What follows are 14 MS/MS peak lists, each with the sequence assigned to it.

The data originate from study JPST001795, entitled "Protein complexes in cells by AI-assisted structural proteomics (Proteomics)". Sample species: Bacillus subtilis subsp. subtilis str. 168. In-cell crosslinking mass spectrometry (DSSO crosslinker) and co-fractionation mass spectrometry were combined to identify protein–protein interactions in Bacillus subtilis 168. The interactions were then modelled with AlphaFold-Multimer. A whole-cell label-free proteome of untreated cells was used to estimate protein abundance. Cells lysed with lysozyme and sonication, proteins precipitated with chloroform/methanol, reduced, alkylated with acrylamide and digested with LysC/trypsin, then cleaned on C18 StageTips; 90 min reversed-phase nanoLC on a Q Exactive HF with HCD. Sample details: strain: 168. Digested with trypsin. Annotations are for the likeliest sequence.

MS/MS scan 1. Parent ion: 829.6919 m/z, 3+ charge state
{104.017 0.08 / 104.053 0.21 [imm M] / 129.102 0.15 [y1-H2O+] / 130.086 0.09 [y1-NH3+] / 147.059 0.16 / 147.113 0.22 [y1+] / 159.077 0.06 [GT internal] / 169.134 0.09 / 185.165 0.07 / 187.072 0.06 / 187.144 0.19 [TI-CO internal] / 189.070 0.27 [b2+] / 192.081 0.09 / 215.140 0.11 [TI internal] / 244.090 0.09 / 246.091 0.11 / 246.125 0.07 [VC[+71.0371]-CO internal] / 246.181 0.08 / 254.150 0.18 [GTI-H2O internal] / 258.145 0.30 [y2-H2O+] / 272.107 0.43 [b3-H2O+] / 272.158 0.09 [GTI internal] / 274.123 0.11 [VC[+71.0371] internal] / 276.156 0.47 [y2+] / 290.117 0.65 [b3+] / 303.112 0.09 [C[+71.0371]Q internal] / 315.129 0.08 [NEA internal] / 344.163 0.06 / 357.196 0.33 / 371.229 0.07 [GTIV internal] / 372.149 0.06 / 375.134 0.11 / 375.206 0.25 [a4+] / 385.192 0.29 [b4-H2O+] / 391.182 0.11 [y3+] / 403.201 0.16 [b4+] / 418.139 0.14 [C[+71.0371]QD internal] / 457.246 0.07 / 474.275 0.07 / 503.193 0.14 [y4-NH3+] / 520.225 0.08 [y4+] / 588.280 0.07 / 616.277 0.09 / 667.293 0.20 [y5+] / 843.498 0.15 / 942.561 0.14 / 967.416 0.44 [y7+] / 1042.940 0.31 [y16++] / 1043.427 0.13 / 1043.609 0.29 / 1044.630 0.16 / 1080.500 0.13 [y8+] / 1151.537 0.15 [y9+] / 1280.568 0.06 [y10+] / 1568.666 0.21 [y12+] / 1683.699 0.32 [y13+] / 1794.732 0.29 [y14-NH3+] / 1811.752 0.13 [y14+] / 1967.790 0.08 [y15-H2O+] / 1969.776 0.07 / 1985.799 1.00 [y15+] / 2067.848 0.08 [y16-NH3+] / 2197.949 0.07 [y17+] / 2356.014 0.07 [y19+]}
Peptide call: MGTIVC[+71.0371]QDC[+71.0371]NEAIHYFEDEK
Reliability: probable
From protein: Uncharacterized protein YkzW (ykzW, C0H410)

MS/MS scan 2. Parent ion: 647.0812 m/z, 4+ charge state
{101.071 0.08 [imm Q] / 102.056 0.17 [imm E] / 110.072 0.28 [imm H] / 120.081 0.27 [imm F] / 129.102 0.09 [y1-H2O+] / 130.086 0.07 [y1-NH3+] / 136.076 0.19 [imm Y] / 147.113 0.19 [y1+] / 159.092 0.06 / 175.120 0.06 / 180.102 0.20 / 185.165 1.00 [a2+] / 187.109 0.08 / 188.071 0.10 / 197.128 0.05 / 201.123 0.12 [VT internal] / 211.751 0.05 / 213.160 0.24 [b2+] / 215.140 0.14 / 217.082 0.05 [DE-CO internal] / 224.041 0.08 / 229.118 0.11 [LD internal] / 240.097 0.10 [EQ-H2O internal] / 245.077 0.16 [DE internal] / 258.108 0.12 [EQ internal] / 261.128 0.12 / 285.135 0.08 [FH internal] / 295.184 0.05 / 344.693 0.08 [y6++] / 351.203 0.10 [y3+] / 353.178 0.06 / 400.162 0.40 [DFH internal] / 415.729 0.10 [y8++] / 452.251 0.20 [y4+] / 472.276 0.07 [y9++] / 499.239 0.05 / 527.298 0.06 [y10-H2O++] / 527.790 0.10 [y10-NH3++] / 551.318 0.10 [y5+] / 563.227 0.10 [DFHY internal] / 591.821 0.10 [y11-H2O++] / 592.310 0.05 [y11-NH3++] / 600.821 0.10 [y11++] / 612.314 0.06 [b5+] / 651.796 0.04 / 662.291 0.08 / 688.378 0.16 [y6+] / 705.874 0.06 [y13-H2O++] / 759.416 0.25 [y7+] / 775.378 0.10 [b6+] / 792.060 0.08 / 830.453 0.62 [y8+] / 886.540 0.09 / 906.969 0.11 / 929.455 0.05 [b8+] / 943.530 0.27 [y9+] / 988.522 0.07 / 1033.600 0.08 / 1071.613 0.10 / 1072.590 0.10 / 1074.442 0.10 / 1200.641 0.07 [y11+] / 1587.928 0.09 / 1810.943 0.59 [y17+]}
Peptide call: IVDFHYPGLDEVEQLAAHVTGFK
Reliability: confident
Molecular formula: C120H177N29O35 | Calculated mass: 2584.2962 Da | Bond coverage: 13 of 22 | From protein: Peroxide operon regulator (perR, P71086)

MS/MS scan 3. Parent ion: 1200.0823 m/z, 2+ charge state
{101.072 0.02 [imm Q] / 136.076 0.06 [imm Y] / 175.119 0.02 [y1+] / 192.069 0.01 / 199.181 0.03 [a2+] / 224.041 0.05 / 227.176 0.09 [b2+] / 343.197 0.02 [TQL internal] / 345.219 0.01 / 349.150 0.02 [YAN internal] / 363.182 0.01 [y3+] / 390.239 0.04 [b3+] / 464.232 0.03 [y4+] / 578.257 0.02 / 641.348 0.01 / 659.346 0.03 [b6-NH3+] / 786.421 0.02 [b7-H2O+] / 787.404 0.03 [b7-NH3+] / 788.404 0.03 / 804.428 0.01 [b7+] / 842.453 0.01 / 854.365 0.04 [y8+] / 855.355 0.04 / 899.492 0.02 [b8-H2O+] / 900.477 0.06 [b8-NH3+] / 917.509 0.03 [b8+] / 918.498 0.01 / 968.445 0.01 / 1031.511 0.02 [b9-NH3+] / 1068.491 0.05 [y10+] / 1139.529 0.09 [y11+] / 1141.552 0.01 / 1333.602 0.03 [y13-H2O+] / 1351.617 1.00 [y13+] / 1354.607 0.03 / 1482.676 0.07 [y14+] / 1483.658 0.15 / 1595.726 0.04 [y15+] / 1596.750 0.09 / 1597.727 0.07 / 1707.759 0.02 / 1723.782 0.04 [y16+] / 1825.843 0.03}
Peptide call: ILYANTQLMPDATISSSETGMR
Reliability: confident
Molecular formula: C101H167N27O36S2 | Calculated mass: 2398.1508 Da | Bond coverage: 12 of 21 | From protein: DNA integrity scanning protein DisA (disA, P37573)

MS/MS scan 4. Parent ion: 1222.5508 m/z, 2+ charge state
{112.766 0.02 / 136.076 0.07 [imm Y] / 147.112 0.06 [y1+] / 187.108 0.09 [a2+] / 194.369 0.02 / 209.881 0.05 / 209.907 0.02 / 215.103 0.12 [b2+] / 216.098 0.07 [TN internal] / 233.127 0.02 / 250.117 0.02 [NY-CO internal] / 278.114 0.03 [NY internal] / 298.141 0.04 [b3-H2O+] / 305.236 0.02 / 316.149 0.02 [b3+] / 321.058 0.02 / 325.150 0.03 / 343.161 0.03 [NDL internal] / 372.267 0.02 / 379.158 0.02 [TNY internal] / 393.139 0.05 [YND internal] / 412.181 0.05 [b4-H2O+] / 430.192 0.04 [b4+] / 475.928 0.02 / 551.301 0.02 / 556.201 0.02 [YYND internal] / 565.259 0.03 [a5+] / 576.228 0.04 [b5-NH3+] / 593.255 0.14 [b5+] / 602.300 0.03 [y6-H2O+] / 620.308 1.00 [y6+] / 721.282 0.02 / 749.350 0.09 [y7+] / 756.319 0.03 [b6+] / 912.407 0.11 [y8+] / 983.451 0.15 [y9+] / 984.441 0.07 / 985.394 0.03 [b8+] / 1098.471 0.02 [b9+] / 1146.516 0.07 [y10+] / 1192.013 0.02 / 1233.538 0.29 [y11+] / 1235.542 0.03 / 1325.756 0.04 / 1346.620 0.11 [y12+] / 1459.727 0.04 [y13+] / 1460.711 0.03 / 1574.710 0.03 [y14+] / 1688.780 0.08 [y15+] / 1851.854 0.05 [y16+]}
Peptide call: DVTNYYNDLISYAYEPGSTMK
Reliability: confident
Molecular formula: C109H158N24O38S | Calculated mass: 2443.0890 Da | Bond coverage: 15 of 20

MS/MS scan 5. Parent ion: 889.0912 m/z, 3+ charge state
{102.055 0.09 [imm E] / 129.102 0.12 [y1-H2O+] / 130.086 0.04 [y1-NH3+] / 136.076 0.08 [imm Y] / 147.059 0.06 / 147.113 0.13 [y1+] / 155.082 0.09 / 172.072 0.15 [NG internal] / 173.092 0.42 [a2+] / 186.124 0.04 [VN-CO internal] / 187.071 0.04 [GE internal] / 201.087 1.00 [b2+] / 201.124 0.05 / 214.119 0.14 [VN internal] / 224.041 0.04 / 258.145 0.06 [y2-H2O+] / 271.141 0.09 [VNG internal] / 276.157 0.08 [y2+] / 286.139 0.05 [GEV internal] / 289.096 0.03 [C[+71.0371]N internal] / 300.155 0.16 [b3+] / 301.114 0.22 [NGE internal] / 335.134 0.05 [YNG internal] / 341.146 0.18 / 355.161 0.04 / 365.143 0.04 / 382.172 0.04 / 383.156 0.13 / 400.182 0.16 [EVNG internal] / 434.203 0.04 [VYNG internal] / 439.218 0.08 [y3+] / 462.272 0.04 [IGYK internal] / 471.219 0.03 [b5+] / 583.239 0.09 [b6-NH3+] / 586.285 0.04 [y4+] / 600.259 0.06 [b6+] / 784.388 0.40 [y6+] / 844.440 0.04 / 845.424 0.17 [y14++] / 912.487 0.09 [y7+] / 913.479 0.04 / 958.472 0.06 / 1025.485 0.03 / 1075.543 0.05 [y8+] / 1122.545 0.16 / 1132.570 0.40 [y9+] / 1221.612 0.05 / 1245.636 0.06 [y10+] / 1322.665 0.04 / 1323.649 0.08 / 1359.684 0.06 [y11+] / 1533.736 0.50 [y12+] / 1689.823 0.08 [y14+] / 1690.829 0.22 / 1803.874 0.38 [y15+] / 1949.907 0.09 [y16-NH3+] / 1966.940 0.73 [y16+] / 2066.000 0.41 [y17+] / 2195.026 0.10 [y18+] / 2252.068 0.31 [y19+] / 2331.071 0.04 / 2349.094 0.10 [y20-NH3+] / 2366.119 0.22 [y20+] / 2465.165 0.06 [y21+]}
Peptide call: AEVNGEVYNGVC[+71.0371]NIGYKPTFYEK
Reliability: probable
From protein: Bifunctional riboflavin kinase/FMN adenylyltransferase (ribC, P54575)

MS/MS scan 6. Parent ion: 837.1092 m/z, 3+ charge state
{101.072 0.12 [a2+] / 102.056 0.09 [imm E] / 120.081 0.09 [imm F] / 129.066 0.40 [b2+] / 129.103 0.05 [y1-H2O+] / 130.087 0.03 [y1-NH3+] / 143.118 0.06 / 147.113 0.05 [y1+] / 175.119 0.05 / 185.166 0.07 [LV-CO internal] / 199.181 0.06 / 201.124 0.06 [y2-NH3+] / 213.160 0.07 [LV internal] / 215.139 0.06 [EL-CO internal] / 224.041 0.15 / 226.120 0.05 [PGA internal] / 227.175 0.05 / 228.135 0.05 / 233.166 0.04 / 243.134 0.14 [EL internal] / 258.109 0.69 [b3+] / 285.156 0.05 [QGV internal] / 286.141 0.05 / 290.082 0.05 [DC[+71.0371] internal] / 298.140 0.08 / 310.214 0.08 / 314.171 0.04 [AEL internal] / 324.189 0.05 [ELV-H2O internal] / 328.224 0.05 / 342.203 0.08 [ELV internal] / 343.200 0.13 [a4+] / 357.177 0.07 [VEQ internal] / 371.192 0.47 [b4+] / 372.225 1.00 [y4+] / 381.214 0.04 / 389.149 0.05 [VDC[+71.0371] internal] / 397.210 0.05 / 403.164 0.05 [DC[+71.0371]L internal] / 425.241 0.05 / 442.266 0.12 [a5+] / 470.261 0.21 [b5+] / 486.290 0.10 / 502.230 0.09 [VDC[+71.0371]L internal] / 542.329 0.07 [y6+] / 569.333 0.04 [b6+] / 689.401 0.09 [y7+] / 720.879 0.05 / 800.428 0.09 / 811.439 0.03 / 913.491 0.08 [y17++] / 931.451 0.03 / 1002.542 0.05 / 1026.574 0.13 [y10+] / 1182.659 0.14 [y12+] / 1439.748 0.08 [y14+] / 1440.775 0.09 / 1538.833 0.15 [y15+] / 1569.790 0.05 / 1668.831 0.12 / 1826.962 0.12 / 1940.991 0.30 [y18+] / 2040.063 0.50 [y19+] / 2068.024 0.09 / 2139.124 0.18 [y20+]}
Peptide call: GAELVVDC[+71.0371]LVEQGVTHVFGIPGAK
Reliability: probable
From protein: Acetolactate synthase (alsS, Q04789)

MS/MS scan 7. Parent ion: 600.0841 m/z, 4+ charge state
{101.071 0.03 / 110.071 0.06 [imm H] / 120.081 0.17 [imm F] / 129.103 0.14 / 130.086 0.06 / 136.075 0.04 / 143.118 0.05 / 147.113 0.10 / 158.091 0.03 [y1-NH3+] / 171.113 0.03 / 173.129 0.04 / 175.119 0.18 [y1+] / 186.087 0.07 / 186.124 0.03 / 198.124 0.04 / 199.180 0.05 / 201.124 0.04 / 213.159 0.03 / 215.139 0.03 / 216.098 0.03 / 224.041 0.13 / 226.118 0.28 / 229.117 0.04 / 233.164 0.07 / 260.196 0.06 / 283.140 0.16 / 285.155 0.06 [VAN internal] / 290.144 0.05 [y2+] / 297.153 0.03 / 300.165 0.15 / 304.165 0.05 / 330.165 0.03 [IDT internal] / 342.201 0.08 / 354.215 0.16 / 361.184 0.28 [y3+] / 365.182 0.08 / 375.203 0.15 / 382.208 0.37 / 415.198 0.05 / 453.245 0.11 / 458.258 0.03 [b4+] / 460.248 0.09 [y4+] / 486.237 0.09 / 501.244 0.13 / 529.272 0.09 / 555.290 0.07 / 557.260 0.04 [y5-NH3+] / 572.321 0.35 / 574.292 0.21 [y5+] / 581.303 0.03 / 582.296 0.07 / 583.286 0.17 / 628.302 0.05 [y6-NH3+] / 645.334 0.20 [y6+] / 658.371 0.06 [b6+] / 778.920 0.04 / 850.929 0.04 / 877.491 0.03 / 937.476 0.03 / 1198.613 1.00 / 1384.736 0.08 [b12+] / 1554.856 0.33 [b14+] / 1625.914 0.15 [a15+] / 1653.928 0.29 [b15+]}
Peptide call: KIDTSIIFITHDLGVVANVADR
Reliability: confident
Molecular formula: C107H177N29O33 | Calculated mass: 2396.3064 Da | Bond coverage: 11 of 21 | From protein: Oligopeptide transport ATP-binding protein OppD (oppD, P24136)

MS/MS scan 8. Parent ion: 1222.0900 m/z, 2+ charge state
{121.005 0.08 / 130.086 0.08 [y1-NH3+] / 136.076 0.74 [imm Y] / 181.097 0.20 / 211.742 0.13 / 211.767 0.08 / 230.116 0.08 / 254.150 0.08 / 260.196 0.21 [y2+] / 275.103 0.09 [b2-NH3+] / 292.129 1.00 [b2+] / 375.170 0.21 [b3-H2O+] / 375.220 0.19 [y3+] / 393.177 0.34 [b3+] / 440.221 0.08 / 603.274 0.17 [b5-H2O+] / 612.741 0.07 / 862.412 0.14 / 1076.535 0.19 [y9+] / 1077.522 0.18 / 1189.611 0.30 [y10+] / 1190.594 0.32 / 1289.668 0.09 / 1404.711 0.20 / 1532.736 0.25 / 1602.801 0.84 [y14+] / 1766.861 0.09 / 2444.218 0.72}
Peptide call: YQTLDGYAQDVLDVC[+71.0371]EALDLK
Reliability: probable
From protein: Sigma factor SigB regulation protein RsbQ (rsbQ, O07015)

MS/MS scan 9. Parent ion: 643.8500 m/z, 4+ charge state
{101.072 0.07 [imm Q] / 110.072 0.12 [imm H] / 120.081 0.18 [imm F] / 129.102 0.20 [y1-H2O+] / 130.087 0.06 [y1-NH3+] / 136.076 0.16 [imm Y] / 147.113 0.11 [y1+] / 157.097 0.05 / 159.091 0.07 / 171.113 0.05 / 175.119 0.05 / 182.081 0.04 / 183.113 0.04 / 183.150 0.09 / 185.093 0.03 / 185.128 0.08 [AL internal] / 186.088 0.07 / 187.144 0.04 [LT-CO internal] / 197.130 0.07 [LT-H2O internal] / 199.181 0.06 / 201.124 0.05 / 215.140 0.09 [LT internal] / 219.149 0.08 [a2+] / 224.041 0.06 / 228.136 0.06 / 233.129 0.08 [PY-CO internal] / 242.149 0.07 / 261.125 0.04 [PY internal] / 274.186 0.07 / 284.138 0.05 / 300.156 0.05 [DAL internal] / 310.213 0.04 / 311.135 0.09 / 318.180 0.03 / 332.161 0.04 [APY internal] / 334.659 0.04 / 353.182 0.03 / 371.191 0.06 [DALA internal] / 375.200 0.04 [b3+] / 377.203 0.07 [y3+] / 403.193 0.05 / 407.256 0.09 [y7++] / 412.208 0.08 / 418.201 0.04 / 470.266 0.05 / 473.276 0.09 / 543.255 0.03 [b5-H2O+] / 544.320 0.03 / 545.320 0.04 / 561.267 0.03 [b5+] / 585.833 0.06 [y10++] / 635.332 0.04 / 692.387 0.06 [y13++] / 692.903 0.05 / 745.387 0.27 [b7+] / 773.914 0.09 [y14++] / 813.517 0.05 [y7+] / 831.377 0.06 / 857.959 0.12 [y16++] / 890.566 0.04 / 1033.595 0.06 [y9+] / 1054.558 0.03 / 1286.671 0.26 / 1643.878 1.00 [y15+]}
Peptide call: VFQDALAIAPYAAAHGYPILLTEK
Reliability: confident
Molecular formula: C122H186N28O33 | Calculated mass: 2571.3737 Da | Bond coverage: 12 of 23 | From protein: Amidase enhancer (lytB, Q02113)

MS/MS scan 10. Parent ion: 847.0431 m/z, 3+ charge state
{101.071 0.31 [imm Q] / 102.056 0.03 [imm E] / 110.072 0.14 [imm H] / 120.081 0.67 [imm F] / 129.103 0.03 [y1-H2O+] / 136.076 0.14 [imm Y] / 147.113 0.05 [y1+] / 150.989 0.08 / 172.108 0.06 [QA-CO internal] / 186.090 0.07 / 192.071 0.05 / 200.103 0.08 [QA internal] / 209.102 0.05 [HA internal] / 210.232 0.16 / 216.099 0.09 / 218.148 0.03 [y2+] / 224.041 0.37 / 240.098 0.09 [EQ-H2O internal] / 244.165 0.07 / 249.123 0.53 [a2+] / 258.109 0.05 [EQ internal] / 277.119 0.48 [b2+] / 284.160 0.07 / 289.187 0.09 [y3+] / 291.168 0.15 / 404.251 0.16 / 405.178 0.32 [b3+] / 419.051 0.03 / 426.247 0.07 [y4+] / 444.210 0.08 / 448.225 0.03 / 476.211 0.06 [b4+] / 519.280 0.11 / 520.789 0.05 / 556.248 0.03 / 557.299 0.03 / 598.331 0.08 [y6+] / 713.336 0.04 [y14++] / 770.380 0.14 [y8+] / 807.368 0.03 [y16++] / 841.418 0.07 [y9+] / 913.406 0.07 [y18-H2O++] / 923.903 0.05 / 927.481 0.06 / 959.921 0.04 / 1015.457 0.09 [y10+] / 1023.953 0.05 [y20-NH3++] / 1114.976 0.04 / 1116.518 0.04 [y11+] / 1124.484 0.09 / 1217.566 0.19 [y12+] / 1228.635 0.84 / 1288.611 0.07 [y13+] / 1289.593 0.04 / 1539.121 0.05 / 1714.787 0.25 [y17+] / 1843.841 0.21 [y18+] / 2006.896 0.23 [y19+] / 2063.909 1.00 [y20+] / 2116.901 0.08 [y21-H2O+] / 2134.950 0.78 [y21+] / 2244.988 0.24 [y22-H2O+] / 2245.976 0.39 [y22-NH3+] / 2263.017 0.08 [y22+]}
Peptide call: FEQAGYETSTHATTC[+71.0371]AGDATHAAK
Reliability: probable
From protein: Diacylglycerol kinase (dagK, O31502)

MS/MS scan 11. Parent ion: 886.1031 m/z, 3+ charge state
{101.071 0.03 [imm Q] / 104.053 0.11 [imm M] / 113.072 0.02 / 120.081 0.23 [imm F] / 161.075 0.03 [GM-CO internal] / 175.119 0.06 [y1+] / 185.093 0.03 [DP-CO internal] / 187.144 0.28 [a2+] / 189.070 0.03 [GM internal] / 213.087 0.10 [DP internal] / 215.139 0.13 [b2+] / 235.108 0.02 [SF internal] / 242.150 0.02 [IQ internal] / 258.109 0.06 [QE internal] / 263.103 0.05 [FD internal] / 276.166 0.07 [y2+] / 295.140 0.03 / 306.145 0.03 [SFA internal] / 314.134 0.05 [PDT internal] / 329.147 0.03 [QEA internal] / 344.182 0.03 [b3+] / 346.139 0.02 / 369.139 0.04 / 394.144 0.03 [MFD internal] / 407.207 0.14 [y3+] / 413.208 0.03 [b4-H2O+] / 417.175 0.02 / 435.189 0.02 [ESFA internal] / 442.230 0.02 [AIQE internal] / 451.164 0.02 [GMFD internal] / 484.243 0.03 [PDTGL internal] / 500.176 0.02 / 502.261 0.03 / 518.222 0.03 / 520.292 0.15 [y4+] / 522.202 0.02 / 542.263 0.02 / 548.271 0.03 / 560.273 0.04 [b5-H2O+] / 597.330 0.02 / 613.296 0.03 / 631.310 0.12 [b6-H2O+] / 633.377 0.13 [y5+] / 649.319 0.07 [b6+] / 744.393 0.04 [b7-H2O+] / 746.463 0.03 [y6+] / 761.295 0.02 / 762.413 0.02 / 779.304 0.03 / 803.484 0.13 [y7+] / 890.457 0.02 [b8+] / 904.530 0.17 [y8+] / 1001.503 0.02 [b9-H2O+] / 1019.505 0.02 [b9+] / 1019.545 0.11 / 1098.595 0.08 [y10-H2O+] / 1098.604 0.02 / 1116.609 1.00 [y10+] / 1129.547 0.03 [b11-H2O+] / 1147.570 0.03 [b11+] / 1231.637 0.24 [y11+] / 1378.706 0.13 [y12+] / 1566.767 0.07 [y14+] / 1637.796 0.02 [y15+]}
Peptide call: TIESFAIQEAGMFDPDTGLLLMTR
Reliability: confident
Molecular formula: C117H186N28O38S2 | Calculated mass: 2655.2924 Da | Bond coverage: 18 of 23 | From protein: Uncharacterized protein YozO (yozO, O31847)

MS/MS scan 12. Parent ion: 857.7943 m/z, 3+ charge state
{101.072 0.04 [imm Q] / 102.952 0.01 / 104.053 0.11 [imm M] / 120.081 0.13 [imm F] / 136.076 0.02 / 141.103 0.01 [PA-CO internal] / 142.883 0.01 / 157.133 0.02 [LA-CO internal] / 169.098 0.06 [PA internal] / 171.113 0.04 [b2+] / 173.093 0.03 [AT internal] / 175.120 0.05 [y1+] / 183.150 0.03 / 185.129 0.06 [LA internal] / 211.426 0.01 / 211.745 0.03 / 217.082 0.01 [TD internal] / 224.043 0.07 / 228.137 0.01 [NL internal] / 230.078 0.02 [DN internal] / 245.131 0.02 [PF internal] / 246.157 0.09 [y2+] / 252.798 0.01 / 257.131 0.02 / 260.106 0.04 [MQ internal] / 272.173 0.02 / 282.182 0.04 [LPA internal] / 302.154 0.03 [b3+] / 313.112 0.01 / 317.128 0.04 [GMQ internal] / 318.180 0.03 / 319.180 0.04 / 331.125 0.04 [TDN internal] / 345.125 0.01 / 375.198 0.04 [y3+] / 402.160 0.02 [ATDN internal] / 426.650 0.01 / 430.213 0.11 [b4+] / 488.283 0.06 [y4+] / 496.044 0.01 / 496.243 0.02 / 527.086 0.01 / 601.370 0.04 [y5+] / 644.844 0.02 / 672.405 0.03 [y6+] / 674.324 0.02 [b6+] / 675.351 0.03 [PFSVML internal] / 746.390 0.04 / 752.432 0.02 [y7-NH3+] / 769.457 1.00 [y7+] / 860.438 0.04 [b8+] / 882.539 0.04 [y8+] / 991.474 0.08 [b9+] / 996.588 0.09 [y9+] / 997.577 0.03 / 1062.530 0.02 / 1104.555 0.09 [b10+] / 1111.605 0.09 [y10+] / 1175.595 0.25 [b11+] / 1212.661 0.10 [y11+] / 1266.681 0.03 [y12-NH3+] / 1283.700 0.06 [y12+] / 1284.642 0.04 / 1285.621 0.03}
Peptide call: IGMQPFSVMLALATDNLPAIIEAR
Reliability: confident
Molecular formula: C115H191N29O33S2 | Calculated mass: 2570.3601 Da | Bond coverage: 20 of 23 | From protein: Uncharacterized HTH-type transcriptional regulator YcbG (ycbG, P42239)

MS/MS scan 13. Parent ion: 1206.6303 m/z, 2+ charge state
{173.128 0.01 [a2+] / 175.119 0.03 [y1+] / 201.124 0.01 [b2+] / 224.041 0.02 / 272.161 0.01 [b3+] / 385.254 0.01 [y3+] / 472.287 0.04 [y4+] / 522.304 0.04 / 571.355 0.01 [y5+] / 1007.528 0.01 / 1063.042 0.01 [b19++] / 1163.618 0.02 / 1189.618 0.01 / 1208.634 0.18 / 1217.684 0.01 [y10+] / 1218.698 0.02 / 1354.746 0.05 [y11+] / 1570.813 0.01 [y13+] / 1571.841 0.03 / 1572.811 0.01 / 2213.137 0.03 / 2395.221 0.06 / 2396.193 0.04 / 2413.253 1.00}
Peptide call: SIAQTNNLSEHYLEQLVSPLR
Reliability: probable
Molecular formula: C105H170N30O35 | Calculated mass: 2411.2445 Da | Bond coverage: 10 of 20 | From protein: HTH-type transcriptional regulator CymR (cymR, O34527)

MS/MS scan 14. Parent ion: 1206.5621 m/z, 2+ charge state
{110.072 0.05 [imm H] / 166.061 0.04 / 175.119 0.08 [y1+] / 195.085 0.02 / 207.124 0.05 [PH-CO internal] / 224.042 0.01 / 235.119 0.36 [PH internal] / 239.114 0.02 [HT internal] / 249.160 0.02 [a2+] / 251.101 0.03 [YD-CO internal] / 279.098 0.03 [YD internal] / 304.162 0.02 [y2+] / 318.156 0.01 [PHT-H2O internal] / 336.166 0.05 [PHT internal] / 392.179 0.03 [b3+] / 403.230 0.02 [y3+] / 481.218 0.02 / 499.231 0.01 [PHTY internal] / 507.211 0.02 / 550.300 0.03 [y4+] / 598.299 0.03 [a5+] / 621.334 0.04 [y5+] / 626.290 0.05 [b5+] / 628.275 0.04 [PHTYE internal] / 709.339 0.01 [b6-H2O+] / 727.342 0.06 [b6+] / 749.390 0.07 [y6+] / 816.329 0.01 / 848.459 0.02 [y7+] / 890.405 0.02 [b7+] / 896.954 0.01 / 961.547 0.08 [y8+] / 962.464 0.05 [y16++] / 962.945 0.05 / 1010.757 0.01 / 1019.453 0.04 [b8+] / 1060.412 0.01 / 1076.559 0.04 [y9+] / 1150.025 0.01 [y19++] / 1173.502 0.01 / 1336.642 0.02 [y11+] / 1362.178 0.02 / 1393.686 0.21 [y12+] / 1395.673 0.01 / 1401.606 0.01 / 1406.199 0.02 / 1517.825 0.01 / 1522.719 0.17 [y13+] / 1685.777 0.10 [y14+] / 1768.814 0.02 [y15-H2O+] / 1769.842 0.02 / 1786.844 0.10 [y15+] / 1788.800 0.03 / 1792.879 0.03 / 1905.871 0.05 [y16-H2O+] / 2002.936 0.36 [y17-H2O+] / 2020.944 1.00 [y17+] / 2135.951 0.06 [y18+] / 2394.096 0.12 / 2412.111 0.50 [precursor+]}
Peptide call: IYDPHTYEGMEDLVQAFVER
Reliability: confident
Molecular formula: C108H158N26O35S | Calculated mass: 2411.1104 Da | Bond coverage: 18 of 19 | From protein: Phosphate acetyltransferase (pta, P39646)